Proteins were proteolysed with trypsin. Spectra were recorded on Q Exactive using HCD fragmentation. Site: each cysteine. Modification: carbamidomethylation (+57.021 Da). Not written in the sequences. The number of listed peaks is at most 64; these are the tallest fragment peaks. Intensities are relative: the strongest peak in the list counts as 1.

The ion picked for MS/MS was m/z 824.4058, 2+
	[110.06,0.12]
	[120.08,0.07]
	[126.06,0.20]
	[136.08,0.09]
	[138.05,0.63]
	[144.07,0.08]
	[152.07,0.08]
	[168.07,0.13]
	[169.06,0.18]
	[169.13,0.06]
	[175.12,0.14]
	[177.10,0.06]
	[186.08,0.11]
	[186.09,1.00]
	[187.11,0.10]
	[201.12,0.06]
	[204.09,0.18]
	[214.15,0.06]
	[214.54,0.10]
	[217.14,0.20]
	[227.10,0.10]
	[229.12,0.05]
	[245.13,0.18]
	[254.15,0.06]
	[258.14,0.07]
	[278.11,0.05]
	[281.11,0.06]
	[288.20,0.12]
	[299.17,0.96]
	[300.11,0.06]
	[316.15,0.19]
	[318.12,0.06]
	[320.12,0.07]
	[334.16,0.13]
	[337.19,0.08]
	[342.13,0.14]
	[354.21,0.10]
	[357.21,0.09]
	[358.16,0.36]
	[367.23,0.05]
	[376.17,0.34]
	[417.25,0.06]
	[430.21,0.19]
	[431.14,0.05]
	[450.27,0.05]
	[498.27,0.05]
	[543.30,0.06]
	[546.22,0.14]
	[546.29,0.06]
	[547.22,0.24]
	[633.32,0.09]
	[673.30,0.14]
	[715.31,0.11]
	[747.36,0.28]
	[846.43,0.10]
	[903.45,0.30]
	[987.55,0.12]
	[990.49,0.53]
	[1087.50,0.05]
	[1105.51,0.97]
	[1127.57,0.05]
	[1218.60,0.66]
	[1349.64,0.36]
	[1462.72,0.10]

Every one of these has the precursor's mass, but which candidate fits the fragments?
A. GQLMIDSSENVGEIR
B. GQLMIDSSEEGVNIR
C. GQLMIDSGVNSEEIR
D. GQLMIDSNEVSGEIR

Option C. Matched fragment ions of the b and y series: 13 for A, 12 for B, 17 for C and 14 for D.

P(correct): 0.99
Fragment ions: 169.06 (b2-NH3); 175.12 (y1); 186.09 (b2); 201.12 (int. ID-CO); 217.14 (int. LM-CO); 229.12 (int. ID); 245.13 (int. LM); 288.20 (y2); 299.17 (b3); 316.15 (int. IDS); 417.25 (y3); 430.21 (b4); 543.30 (b5); 546.29 (y4); 633.32 (y5); 747.36 (y6); 846.43 (y7); 903.45 (y8); 990.49 (y9); 1087.50 (y10-H2O); 1105.51 (y10); 1218.60 (y11); 1349.64 (y12); 1462.72 (y13)